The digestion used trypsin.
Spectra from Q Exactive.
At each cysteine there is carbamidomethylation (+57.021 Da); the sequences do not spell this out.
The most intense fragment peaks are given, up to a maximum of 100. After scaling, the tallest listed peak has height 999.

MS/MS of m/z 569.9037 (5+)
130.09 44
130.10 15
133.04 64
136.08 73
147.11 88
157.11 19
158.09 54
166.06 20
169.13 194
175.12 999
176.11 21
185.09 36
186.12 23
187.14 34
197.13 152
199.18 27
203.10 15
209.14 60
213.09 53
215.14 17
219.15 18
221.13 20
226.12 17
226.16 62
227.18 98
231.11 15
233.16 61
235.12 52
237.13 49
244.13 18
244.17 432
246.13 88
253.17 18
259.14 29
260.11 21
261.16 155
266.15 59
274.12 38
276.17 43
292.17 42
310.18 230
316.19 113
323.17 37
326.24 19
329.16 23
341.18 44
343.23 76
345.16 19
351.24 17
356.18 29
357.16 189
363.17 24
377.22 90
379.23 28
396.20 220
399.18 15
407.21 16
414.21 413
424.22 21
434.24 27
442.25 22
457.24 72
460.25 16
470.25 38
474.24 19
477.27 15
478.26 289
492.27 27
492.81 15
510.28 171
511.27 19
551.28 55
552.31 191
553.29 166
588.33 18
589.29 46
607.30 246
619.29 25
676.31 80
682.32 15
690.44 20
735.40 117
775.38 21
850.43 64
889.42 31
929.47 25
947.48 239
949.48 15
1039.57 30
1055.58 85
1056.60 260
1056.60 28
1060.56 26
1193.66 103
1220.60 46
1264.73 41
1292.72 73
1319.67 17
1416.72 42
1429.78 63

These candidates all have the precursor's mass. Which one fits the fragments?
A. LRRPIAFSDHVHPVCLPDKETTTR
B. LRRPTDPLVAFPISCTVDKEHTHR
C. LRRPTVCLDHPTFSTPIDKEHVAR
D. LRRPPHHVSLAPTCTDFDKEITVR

Option A. b and y ions with a match: 18 for A, 3 for B, 2 for C and 4 for D.

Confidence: 99%
Interpreted peaks: {"y1": 175.12, "y2": 276.17, "y3": 377.22, "y4": 478.26, "y5": 607.30, "y6": 735.40, "y7": 850.43, "y8": 947.48, "y8 2+": 474.24, "y9": 1060.56, "y10": 1220.60, "y11": 1319.67, "y12": 1416.72, "b9": 1056.60, "b10": 1193.66, "b11": 1292.72, "b12": 1429.78, "b12 3+": 477.27, "y1-H2O": 157.11, "y1-NH3": 158.09, "y2-NH3": 259.14, "y4-H2O": 460.25, "y5-H2O": 589.29, "y8-H2O": 929.47, "b2-NH3": 253.17, "b6-NH3": 690.44, "b9-NH3": 1039.57, "b10-H2O 2+": 588.33, "a11": 1264.73, "internal-PDK": 341.18, "internal-PVC": 357.16, "internal-PVCL": 470.25, "internal-PVCLPD": 682.32, "Imm-C(cam)": 133.04}